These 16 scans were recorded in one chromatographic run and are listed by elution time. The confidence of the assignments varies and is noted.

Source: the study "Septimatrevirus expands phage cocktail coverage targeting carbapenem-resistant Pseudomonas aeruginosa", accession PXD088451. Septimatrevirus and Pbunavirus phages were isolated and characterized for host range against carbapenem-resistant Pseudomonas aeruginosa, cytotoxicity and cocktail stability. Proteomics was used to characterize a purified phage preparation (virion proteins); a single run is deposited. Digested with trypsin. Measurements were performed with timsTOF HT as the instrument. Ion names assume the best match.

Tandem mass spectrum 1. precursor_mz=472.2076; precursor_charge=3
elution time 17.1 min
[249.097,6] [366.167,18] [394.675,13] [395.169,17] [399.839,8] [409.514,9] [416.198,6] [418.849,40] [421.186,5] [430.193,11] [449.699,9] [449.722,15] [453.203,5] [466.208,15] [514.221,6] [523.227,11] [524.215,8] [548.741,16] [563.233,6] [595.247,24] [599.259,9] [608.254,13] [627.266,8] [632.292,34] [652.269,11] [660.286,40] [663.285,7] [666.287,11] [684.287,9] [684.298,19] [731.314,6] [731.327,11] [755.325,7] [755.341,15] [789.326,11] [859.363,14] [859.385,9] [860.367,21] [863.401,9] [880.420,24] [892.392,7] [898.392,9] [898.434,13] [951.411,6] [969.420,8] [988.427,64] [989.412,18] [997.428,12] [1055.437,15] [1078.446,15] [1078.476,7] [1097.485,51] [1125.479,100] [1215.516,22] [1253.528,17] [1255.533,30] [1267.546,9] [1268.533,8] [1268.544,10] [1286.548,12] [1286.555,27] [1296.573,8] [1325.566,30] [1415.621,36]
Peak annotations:
366.167	b8^2+
394.675	b9^2+
395.169	internal AHGE
421.186	b10-18^2+
430.193	b10^2+
453.203	y14^3+
466.208	precursor-18^3+
523.227	b6
563.233	b12^2+
599.259	y12-18^2+
608.254	y12^2+
627.266	y6
632.292	a7
660.286	b7
663.285	b14^2+
666.287	y7-18
684.298	y7
731.327	b8
755.325	y8
859.385	b10
892.392	y9
988.427	b11
1078.446	y11
1097.485	a12
1125.479	b12
1215.516	y12
1268.544	y13-18
1286.548	y13
1325.566	b14
Suggested sequence: GAAHGEHAGAEHEAA (confidence 99%)
Chemical formula: C57H83N21O22
Order not fixed by the main ion series: G5-E6, E13-A14

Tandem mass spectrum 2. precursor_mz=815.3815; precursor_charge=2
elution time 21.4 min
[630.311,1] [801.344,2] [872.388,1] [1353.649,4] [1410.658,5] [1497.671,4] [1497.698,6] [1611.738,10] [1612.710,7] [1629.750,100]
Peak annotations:
630.311	b6
801.344	y8
872.388	y9
1353.649	b13
1410.658	b14
1497.698	b15
1629.750	precursor
Suggested sequence: AKDDISQAHSTAQGSN (confidence 90%)
Chemical formula: C64H104N22O28
Order not fixed by the main ion series: A1-S6, H9-Q13

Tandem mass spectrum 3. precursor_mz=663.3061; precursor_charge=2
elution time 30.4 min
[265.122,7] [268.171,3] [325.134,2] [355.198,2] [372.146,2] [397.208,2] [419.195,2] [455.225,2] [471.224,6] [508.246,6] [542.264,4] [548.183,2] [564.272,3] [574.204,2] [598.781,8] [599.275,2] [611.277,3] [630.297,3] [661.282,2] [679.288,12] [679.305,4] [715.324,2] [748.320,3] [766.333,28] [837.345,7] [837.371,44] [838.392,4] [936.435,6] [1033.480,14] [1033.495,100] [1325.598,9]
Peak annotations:
265.122	a2
355.198	internal PVAS
419.195	y9^2+
471.224	b4-18
508.246	y11-18^2+
542.264	b5-18
564.272	y6
598.781	y12^2+
661.282	y7-18
679.305	y7
748.320	y8-18
766.333	y8
837.371	y9
936.435	y10
1033.495	y11
1325.598	precursor
Suggested sequence: EYPVASN[+0.9840]GTSSGR (confidence 90%)
Chemical formula: C54H84N16O23
Order not fixed by the main ion series: G8-R13

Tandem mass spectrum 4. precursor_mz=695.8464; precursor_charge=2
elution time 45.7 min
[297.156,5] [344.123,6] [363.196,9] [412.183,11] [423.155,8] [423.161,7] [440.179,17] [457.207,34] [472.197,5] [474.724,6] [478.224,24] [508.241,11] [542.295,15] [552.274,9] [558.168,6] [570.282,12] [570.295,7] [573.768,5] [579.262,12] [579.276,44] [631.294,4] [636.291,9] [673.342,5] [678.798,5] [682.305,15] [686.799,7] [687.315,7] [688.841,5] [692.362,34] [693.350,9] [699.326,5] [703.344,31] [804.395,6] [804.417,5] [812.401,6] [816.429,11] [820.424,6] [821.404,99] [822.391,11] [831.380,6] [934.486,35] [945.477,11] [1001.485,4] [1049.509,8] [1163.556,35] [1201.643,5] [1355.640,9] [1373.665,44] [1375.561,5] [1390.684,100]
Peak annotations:
344.123	internal NND
363.196	y3
440.179	b4-17
457.207	b4
478.224	y4
542.295	a5
552.274	b5-18
570.282	b5
573.768	y10-17^2+
579.276	y5
682.305	b6-17
692.362	y6
699.326	b6
812.401	b7
821.404	y7
934.486	y8
1049.509	y9
1163.556	y10
1390.684	precursor
Suggested sequence: LNNDIELTN[+0.9840]STR (confidence 98%)
Chemical formula: C56H95N17O24
Order not fixed by the main ion series: L1-N2, S10-R12

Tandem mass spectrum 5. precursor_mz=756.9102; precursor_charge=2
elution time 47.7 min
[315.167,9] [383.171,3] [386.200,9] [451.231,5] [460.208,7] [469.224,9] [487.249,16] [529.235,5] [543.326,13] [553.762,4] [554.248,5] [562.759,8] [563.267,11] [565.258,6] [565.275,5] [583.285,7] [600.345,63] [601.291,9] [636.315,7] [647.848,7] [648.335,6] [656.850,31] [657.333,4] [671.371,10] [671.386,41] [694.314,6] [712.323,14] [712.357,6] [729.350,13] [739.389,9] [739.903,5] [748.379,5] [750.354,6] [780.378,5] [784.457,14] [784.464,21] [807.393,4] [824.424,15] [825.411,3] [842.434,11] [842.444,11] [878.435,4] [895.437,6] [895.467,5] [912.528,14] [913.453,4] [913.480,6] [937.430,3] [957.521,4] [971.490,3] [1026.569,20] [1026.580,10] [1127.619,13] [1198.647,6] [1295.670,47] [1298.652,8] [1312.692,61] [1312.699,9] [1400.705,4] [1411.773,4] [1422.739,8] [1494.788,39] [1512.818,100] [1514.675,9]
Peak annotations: none
Suggested sequence: unidentified

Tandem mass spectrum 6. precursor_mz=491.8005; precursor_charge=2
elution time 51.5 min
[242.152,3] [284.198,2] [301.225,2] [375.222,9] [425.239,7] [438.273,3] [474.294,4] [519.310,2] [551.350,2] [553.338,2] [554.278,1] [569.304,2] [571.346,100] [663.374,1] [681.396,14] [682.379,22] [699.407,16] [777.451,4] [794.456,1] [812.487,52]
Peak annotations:
242.152	internal LQ
284.198	b3
375.222	y3
425.239	internal PVLD
438.273	internal VLQP
474.294	y4
553.338	y5-18
571.346	y5
681.396	y6-18
682.379	y6-17
699.407	y6
812.487	y7
Suggested sequence: AVLQPVLDK (confidence 99%)
Chemical formula: C45H79N11O13
Order not fixed by the main ion series: A1-V2, L7-K9

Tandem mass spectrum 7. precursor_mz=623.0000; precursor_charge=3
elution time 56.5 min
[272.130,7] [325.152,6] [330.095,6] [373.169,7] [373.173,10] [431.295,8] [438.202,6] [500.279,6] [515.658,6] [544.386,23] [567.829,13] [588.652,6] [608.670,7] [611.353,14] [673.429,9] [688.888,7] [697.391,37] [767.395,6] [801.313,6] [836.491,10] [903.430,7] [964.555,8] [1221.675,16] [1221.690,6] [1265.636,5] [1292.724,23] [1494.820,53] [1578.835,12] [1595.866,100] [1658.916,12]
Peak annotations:
373.173	b4
431.295	y3
544.386	y4
567.829	y9^2+
611.353	y10^2+
673.429	y5
688.888	y12-17^2+
697.391	y12^2+
836.491	y6
964.555	y7
1221.690	y10
1292.724	y11
1494.820	y13
1578.835	y14-17
1595.866	y14
Suggested sequence: DGVTTTASGLQYEIVK[+57.0215]K (confidence 65%); else DGVTTTASGLQYEIVKK[+57.0215] (confidence 5%)
The peaks do not settle the modification site.

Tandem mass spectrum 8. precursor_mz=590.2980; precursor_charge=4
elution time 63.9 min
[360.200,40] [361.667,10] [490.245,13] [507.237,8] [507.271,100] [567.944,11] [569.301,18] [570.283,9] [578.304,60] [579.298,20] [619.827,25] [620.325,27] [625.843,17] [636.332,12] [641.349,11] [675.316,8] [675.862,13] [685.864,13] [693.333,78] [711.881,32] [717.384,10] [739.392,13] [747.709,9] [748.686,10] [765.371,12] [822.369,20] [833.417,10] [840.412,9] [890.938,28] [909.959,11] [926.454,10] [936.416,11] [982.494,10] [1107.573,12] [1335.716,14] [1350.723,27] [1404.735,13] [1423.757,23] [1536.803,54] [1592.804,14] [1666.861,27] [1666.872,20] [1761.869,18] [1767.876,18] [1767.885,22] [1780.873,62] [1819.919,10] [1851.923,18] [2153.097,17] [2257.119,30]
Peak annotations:
360.200	y3
490.245	y4-17
507.271	y4
578.304	y5
619.827	b11^2+
620.325	b11^2+ 13C
675.316	y6-18
693.333	y6
711.881	b13^2+
822.369	y7
833.417	b15^2+
890.938	b16^2+
909.959	y16^2+
926.454	b17^2+
936.416	y8
982.494	b9
1404.735	b13-18
1536.803	b14
1780.873	b16
1851.923	b17
2153.097	y19-17
2257.119	y20
Suggested sequence: TSTIHVDVEK[+57.0215]AIANEDAFNAR (confidence 65%)

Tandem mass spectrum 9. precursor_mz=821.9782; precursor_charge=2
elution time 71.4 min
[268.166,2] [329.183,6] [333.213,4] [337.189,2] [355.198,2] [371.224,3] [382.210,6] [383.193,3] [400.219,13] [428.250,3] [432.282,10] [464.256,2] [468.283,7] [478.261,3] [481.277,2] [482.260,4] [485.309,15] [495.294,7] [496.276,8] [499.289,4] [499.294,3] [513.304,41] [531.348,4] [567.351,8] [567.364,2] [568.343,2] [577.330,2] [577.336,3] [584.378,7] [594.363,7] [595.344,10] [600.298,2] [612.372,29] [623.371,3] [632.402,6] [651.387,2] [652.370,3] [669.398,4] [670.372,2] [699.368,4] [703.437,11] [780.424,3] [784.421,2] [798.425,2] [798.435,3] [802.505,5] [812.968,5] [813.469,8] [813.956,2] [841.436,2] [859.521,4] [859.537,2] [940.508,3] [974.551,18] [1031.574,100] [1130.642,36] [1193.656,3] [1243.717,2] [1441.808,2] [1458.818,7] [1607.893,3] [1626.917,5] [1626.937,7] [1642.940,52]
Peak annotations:
268.166	b3-18
329.183	internal LTN
333.213	y3
382.210	b4-18
383.193	b4-17
400.219	b4
428.250	internal TNLV
432.282	y4
485.309	a5
495.294	b5-18
496.276	b5-17
513.304	b5
531.348	y5
584.378	a6
594.363	b6-18
595.344	b6-17
612.372	b6
632.402	y6
651.387	b7-18
652.370	b7-17
669.398	b7
703.437	y7
784.421	b8
802.505	y8
812.968	precursor-18^2+
813.469	precursor-18^2+ 13C
841.436	b9
859.521	y9
940.508	b10
974.551	y10
1031.574	y11
1130.642	y12
1193.656	b13-18
1243.717	y13
1458.818	y15
1642.940	precursor
Suggested sequence: ALTNLVGN[+0.9840]GVATVVVSK (confidence 99%)
Chemical formula: C72H127N19O24
Order not fixed by the main ion series: A1-L2, T3-N4, V15-K17

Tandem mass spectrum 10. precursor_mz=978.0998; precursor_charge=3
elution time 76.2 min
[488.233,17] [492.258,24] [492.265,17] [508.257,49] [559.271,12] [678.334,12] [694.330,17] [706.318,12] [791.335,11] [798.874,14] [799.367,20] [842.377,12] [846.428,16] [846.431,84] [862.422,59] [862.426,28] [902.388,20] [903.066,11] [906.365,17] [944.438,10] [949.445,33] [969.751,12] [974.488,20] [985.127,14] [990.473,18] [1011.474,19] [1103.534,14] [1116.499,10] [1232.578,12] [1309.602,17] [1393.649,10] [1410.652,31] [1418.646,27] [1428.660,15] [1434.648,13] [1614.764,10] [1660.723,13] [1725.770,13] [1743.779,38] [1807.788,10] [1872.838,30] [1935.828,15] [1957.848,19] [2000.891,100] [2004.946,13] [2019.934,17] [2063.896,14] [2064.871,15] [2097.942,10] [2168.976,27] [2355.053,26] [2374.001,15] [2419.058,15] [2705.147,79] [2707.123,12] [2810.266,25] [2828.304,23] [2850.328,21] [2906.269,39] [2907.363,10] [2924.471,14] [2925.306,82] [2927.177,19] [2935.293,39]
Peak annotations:
488.233	y4
559.271	y5
902.388	y24^3+
1957.848	b17
2374.001	b21
2705.147	y24
Suggested sequence: NLPLIDEHEM[+15.9949]LSGFDDDDDSVAPEDK (confidence 35%)

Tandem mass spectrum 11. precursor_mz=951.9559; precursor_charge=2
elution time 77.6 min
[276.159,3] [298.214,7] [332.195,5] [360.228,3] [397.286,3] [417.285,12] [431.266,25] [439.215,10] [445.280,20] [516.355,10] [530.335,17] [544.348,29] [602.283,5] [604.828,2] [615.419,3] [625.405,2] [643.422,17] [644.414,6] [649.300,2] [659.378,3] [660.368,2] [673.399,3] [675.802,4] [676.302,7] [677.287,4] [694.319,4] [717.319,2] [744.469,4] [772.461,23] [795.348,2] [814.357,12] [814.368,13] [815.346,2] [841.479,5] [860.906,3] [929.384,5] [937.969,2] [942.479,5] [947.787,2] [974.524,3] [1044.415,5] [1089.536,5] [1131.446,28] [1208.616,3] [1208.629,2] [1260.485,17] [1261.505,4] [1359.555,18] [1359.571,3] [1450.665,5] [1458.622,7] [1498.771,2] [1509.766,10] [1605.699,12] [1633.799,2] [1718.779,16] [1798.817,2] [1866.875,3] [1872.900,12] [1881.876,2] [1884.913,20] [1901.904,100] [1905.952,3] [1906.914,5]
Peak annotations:
276.159	y2
298.214	b3
332.195	internal ALF
360.228	internal LFV
417.285	a4
431.266	internal ALFV
439.215	y3
445.280	b4
516.355	a5
544.348	b5
602.283	y4
615.419	a6
625.405	b6-18
643.422	b6
717.319	y5
744.469	a7
772.461	b7
814.357	y6
841.479	b8-18
929.384	y7
974.524	b9
1044.415	y8
1089.536	b10
1131.446	y9
1260.485	y10
1359.555	y11
1458.622	y12
1605.699	y13
1718.779	y14
Suggested sequence: IALFVVESDDPDYYEK (confidence 99%)
Chemical formula: C88H127N17O30
Order not fixed by the main ion series: I1-A2, E15-K16

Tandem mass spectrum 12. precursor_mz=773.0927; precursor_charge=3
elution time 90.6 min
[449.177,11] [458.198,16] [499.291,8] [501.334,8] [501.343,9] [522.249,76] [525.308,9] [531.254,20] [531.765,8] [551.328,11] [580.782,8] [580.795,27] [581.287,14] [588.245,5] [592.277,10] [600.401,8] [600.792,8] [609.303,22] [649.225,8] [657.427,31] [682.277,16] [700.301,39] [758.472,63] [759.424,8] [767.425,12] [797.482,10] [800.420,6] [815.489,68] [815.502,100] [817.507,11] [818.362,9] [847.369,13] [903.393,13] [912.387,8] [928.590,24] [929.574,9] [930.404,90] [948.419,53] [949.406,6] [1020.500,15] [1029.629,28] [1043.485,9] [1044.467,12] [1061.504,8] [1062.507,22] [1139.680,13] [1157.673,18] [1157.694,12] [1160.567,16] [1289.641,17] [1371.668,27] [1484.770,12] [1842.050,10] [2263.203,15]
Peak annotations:
458.198	b4
501.343	y5
600.401	y6
657.427	y7
682.277	b6-18
700.301	b6
758.472	y8
767.425	precursor-17^3+
797.482	y9-18
815.502	y9
847.369	b7
928.590	y10
930.404	b8-18
948.419	b8
1029.629	y11
1043.485	b9-18
1044.467	b9-17
1061.504	b9
1139.680	y13-18
1157.694	y13
1160.567	b10
1371.668	b13-18
1484.770	b14-18
1842.050	y19-18
Suggested sequence: NQNTNQFTLVGATIGTGVLAVAK (confidence 99%)
Chemical formula: C101H169N29O33
Order not fixed by the main ion series: N1-T4, N5-Q6, G11-A12, L19-K23

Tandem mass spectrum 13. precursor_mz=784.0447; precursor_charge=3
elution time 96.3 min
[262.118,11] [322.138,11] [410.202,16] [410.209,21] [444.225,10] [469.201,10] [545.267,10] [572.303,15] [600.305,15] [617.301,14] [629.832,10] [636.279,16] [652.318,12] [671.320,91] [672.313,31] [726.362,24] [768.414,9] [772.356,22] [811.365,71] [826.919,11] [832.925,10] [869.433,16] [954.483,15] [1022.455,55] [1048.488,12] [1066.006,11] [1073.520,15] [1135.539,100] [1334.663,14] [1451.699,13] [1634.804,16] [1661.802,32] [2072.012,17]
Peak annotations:
262.118	y2
322.138	b3
410.202	internal PPSQ
444.225	internal PAFQ
469.201	b4
545.267	internal PAFQT
671.320	y6
772.356	y7
811.365	b7
1022.455	b9
1135.539	b10
1661.802	b15-18
2072.012	b19-17
Suggested sequence: TYGFLNDPNLPAFQTPPSQGW (confidence 90%)
Chemical formula: C110H152N26O32
Order not fixed by the main ion series: T1-G3, L5-D7, P8-N9, P11-Q14, P16-Q19, G20-W21

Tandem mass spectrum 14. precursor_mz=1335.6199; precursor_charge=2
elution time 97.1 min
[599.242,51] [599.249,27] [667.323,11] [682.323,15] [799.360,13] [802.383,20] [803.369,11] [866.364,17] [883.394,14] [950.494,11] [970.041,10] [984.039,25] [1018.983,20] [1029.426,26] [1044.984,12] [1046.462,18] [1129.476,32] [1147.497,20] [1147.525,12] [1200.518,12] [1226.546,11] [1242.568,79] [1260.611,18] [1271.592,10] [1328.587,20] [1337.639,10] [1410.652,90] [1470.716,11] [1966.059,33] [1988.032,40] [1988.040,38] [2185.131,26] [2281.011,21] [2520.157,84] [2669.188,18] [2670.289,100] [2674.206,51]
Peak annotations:
599.249	y5
682.323	b5
799.360	y7
866.364	b7-17
883.394	b7
1029.426	b8-17
1046.462	b8
1129.476	y10
1147.497	b9
1200.518	y11
1242.568	b10-18
1260.611	b10
1410.652	y13
1470.716	b12
2520.157	b22-18
Suggested sequence: QYYLNSNYTIPLASDQSLGFDFN (confidence 90%)
Chemical formula: C122H172N28O40
Order not fixed by the main ion series: Q1-N5, S6-N7, P11-L12, S14-Q16, S17-L18, G19-N23

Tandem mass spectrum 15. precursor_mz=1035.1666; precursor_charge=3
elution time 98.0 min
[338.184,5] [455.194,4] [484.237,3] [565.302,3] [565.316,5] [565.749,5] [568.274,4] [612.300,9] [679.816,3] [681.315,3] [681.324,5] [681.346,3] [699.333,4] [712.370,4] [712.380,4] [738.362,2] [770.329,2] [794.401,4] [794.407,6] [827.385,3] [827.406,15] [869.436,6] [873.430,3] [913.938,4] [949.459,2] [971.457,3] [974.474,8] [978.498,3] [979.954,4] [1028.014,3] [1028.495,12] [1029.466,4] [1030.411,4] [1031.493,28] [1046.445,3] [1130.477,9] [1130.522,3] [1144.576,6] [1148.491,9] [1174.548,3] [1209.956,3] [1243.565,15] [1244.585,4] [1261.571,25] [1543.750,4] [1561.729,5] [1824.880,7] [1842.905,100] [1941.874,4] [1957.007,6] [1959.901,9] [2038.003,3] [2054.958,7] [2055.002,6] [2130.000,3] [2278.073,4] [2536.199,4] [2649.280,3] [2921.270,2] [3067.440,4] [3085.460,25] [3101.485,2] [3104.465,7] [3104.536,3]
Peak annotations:
338.184	y2
455.194	b3
565.316	y4
568.274	b4
612.300	internal PLASDQ
712.380	y5
770.329	b6
827.406	y6
873.430	y15^2+
974.474	y7
978.498	y17^2+
1030.411	b8-17
1031.493	y8
1130.477	b9-18
1144.576	y9
1148.491	b9
1243.565	b10-18
1261.571	b10
1561.729	y13
1824.880	y16-18
1842.905	y16
1941.874	b17-18
1959.901	b17
2054.958	b18-18
2130.000	b19
2536.199	y22
2649.280	y23
Suggested sequence: QYYLN[+0.9840]SNYTIPLASDQSLGFDFNIYR (confidence 85%); else QYYLNSN[+0.9840]YTIPLASDQSLGFDFNIYR (confidence 15%)
The peaks do not settle the modification site.
Chemical formula: C143H203N33O45
Order not fixed by the main ion series: Q1-Y3, N5-S6, N7-T9, L12-A13, S14-S17, N23-I24, Y25-R26

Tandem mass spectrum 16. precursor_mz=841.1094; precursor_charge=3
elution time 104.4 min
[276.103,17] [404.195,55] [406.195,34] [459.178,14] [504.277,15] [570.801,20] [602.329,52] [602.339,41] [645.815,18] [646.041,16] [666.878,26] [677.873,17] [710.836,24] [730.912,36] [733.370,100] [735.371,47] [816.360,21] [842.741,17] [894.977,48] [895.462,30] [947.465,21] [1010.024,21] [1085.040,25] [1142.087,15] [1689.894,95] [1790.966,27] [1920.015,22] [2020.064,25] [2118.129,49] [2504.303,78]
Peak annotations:
276.103	y2
404.195	y3
602.329	y5
645.815	y12^2+
666.878	b12^2+
730.912	b14^2+
733.370	y6
894.977	b17^2+
947.465	y8
1010.024	b19^2+
1689.894	b16
1920.015	b18
2118.129	b20
Suggested sequence: QLLGVIDHLLETGANDVMVVKPC[+57.0215] (confidence 90%)
Chemical formula: C110H185N29O34S2
Order not fixed by the main ion series: Q1-E11, G13-A14, P22-C23